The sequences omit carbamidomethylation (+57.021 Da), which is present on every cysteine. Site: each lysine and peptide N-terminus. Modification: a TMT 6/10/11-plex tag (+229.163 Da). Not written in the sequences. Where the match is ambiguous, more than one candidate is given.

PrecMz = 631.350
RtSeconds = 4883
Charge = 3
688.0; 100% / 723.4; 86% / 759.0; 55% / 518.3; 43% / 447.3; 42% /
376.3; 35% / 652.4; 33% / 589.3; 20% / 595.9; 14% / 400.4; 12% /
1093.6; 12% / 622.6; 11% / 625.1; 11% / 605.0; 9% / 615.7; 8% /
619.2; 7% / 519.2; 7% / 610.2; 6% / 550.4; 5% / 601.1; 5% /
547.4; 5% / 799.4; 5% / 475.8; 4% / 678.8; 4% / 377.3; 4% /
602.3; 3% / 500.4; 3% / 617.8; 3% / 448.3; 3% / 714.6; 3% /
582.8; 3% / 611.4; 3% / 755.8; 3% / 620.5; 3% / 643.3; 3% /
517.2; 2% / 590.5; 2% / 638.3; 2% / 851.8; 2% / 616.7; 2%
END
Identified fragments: y1 = 376.3 | y1 isotope = 377.3 | y6^2+ = 400.4 | y2 = 447.3 | y2 isotope = 448.3 | y3-H2O = 500.4 | y3 = 518.3 | y3 isotope = 519.2 | b7^2+ = 547.4 | y4 or b3 = 589.3 | b8^2+ = 595.9 | b9^2+ or y10^2+ = 652.4 | b10-H2O^2+ = 678.8 | b10^2+ = 688.0 | b11^2+ = 723.4 | b12^2+ = 759.0 | y6 = 799.4 | b7 = 1093.6
Suggested sequence: PVYTQDCPLAAAK
Match confidence: 0.99
Cleavages seen: 5 of 12
Protein match: Alanine--tRNA ligase, cytoplasmic (Aars1, Q8BGQ7)
Observed mass: 1891.028 Da

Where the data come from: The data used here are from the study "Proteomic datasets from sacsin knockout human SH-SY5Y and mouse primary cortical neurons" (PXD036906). The sample is from Mus musculus. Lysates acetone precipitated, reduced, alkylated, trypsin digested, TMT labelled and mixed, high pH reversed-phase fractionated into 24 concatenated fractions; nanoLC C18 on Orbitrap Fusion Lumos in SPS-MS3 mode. The protein sample was treated with trypsin for digestion. Fragmented by CID. The fragment scans are low resolution (about ±0.5 m/z).